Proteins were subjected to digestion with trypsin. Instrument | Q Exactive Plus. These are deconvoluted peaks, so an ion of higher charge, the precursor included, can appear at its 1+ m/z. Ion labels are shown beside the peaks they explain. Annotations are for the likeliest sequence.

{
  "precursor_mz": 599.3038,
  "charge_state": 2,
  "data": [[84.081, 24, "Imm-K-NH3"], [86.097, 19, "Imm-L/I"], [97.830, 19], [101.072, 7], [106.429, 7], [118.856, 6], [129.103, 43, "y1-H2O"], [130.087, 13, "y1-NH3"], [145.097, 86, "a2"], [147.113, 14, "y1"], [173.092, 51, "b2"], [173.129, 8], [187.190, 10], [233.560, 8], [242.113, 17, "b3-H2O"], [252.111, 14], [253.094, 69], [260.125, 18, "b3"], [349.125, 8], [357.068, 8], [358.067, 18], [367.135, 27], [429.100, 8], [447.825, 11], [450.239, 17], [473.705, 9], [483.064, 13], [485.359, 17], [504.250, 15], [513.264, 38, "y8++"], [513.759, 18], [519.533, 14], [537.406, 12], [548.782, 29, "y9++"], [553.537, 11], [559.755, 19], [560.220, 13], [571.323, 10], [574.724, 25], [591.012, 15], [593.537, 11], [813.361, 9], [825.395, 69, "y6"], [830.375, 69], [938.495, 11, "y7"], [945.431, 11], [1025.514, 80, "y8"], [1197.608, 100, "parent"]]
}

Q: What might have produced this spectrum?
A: TASIYKEEEK [high, 99%]